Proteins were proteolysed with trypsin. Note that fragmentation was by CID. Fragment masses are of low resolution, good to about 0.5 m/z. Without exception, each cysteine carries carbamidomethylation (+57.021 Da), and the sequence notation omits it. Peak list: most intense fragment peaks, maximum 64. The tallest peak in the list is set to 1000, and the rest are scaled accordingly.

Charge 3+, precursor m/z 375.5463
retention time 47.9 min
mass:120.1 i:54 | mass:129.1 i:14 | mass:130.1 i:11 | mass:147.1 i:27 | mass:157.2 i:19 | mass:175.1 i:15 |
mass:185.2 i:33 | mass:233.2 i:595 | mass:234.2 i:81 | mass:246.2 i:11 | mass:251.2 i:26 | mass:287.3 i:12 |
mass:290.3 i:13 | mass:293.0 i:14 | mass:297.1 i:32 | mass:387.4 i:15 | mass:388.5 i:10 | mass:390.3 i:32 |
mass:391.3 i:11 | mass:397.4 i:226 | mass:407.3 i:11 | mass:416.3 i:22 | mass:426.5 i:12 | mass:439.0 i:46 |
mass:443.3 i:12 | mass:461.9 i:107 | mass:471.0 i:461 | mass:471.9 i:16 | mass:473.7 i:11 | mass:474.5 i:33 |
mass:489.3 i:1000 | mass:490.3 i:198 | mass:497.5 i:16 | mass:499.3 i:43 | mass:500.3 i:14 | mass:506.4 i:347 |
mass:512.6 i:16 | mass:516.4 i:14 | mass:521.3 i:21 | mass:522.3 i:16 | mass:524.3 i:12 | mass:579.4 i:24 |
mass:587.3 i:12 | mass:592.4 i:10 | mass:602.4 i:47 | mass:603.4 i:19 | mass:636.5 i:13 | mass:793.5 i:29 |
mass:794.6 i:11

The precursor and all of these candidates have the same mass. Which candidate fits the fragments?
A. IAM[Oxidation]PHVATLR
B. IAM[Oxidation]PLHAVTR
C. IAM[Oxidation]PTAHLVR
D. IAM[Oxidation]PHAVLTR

C (IAM[Oxidation]PTAHLVR).

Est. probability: 0.99
What each peak is: 233.2 -> y6+++, 471.0 -> y8++, 506.4 -> y9++, 397.4 -> y7++, 461.9 -> y8-H2O++, 185.2 -> b2, 793.5 -> y7, 794.6 -> y7 isotope